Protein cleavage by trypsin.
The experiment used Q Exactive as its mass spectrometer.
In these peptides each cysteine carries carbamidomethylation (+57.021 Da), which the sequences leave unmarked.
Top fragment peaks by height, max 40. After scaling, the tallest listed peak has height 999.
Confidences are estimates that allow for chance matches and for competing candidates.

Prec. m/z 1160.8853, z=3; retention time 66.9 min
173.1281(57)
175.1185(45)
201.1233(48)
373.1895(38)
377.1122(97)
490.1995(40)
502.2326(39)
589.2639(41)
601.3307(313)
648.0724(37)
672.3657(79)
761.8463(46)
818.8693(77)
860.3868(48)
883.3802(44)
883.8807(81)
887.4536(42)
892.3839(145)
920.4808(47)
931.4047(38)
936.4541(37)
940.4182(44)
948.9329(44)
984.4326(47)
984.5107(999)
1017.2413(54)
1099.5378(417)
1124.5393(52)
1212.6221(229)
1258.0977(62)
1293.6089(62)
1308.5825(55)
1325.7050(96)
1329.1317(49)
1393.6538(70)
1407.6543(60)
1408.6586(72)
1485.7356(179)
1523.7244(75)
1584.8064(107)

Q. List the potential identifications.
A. TVEDNGM[Oxidation]LRFEVDNM[Oxidation]IVCLIDPNTAPLSER (prob. 0.99)

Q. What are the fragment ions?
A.
m/z 173.1281: a2
m/z 175.1185: y1
m/z 201.1233: b2
m/z 373.1895: internal-IVC
m/z 377.1122: internal-DNM[Oxidation]
m/z 490.1995: internal-DNM[Oxidation]I
m/z 502.2326: internal-CLID
m/z 601.3307: y5
m/z 672.3657: y6
m/z 761.8463: b13++
m/z 818.8693: b14++
m/z 883.3802: b15-H2O++
m/z 883.8807: b15-H2O++ 13C
m/z 887.4536: y8
m/z 892.3839: b15++
m/z 940.4182: b16-NH3++
m/z 948.9329: b16++
m/z 984.5107: y9
m/z 1099.5378: y10
m/z 1212.6221: y11
m/z 1308.5825: b11
m/z 1325.7050: y12
m/z 1407.6543: b12
m/z 1408.6586: b12 13C
m/z 1485.7356: y13
m/z 1584.8064: y14

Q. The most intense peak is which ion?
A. m/z 984.5107 is y9: the last 9 residues (PNTAPLSER), charge 1+.

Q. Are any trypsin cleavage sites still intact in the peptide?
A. The chain stayed uncut after R9, which makes 1.

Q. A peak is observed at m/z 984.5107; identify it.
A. The peak at m/z 984.5107 is assigned to y9, which represents the last 9 residues (PNTAPLSER), charge 1+.

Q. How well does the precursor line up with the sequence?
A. The m/z should be 1160.8863 in theory, so the error is -0.9 ppm.